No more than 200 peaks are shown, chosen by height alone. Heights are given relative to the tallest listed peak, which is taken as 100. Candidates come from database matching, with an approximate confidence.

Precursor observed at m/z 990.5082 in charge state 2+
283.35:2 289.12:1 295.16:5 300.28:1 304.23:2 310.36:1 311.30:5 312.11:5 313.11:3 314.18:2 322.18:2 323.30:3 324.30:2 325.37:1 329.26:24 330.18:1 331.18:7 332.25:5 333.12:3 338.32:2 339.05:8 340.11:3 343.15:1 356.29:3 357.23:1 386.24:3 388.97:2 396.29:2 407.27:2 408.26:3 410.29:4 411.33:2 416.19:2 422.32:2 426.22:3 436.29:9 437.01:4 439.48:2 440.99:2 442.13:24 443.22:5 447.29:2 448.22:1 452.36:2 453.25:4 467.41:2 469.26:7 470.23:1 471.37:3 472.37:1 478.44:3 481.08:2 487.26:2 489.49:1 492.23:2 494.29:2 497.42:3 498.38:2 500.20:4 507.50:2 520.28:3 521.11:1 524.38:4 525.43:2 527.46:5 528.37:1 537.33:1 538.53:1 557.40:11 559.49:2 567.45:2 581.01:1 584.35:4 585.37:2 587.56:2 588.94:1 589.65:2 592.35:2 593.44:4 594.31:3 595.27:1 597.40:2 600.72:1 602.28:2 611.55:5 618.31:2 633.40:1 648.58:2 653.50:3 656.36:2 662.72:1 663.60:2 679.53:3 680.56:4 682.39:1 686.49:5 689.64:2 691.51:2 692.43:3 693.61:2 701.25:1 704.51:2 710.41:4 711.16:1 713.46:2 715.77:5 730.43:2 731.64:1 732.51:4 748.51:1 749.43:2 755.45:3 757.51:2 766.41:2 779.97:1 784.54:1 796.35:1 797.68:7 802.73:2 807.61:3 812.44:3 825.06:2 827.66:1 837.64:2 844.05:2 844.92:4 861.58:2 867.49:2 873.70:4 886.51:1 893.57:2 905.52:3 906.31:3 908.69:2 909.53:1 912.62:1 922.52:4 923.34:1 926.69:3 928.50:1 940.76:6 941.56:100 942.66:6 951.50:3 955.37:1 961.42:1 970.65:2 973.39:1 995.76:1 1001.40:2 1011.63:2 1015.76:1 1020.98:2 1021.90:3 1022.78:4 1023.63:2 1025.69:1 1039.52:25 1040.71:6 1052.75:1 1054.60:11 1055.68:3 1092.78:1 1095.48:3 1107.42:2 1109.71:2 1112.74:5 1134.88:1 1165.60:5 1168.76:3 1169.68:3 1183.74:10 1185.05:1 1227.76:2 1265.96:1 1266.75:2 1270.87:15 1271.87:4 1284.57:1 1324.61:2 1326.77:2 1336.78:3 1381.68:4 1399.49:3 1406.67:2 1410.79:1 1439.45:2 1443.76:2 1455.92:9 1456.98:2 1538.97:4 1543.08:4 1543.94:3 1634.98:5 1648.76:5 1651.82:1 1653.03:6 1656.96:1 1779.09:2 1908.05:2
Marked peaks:
311.30  y3-H2O
329.26  y3
410.29  a4
442.13  y4
443.22  y4 isotope
497.42  a5
557.40  y5
686.49  y6
692.43  b7-H2O
693.61  b7-H2O isotope
710.41  b7
797.68  b8
926.69  b9
941.56  y9
942.66  y9 isotope
1039.52  b10
1040.71  b10 isotope
1054.60  y10
1055.68  y10 isotope
1165.60  y11-H2O
1183.74  y11
1270.87  y12
1271.87  y12 isotope
1406.67  b14-NH3
1455.92  y14
1456.98  y14 isotope
1538.97  b15
1634.98  b16-NH3
Putative IDs:
- VPQLSGQSEIPSAEDLPGR, probability 0.99
PTMs: none | Error: +3.0 ppm | Bonds covered: 9 of 18 | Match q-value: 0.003 | Protein match: Sperm equatorial segment protein 1 (Spesp1, Q9D5A0) | Position in protein: 231-249 | Organism: Mus musculus | Observed mass: 1979.002 Da | Peptide ends: one end was not made by the enzyme

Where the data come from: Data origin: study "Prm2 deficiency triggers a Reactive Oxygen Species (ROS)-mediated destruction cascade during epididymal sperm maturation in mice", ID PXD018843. The sample was prepared from Mus musculus. Proteins were proteolysed with trypsin. The instrument was LTQ Orbitrap Elite, and the fragmentation method was CID. Fragment masses are of low resolution, good to about 0.5 m/z.